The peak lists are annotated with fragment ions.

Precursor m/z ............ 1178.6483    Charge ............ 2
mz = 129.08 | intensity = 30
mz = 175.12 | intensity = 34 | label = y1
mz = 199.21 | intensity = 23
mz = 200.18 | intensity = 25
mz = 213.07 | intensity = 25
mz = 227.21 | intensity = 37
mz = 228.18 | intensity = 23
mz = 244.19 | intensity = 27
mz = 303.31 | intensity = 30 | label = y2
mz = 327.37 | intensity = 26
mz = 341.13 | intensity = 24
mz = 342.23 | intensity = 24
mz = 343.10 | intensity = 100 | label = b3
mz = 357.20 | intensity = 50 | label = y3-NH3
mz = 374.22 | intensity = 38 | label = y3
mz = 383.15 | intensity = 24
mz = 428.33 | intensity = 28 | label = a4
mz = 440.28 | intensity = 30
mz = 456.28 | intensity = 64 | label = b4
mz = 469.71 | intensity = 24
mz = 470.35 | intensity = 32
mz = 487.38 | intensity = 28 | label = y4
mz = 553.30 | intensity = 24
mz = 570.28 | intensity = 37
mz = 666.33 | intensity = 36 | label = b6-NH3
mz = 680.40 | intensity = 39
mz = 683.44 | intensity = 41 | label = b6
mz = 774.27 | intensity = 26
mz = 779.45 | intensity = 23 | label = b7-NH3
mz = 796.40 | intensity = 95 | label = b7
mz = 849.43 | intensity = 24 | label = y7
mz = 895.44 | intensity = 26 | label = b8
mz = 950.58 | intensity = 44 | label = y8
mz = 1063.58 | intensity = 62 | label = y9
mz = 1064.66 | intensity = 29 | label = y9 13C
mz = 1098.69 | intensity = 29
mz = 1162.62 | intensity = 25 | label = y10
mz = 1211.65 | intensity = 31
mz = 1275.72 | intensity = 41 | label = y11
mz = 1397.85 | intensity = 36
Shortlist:
1) VDQLINLVGELVITQSM[+15.9949]LAQR, very strong, 98%
PTMs: oxidation on M17
Calculated mass: 2355.2832 Da
Error: -0.5 ppm
Explained intensity: 58%
Bonds covered: 14 of 20
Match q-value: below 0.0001
Observed mass: 2355.282 Da
Stretches of unproven order: V1-Q3, I5-N6, G9-E10, Q15-M17

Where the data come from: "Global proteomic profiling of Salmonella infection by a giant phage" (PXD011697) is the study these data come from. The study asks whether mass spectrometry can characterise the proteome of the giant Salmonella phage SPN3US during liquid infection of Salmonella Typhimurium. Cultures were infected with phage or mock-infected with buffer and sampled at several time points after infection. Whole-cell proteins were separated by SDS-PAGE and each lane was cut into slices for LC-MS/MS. Sample details: organism: Salmonella enterica serovar Typhimurium; material: cells; medium: M9CA medium with glucose. The protease used was trypsin. Data acquired on Orbitrap Fusion Lumos. Fragment tolerance: 0.5 m/z.